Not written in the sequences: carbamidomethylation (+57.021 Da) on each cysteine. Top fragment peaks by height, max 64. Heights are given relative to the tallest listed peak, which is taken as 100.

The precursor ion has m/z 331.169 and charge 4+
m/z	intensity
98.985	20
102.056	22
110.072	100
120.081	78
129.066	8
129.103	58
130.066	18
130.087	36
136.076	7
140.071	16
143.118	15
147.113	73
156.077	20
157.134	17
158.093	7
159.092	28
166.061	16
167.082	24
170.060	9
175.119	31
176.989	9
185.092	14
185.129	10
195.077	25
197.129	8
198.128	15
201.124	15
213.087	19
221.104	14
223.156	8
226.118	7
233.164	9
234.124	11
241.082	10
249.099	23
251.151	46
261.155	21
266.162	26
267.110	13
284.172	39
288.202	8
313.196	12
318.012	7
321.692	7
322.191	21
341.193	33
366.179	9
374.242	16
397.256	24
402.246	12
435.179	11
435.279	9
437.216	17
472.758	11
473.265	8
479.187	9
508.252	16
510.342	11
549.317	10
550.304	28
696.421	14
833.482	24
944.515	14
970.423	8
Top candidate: EETEHWLLHK
Confidence: confident, 99%
Modifications: none
Molecular formula: C60H88N16O18
Explained intensity: 38%
Bonds covered: 6 of 9
From protein: Glycylpeptide N-tetradecanoyltransferase (SMACR_07452, A0A8S8ZCQ8)
Residues: 414-423
Precursor neutral mass: 1320.647 Da
Order not shown by the fragments: E1-E4
Peaks accounted for:
102.056  a1
110.072  imm(H)
129.103  y1-H2O
130.087  y1-NH3
147.113  y1
159.092  imm(W)
241.082  b2-H2O
266.162  y2-H2O
284.172  y2
397.256  y3
472.758  y7-H2O²⁺
510.342  y4
696.421  y5
833.482  y6
944.515  y7-H2O

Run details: Source organism: Sordaria macrospora. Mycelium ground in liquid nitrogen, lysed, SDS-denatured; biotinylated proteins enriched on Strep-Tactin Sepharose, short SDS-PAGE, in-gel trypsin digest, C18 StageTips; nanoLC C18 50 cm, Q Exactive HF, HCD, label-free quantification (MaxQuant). Sample conditions: material: mycelium; medium: Sordaria Westergaard's medium with 50 nM biotin and 40 mg/L arginine; time: 4 days growth; treatment: biotin boost 10 µM, 30 min; extract: biotin affinity purification (Strep-Tactin). The proteins were cleaved with trypsin. Instrument of acquisition: Q Exactive HF. These are deconvoluted peaks, so an ion of higher charge, the precursor included, can appear at its 1+ m/z.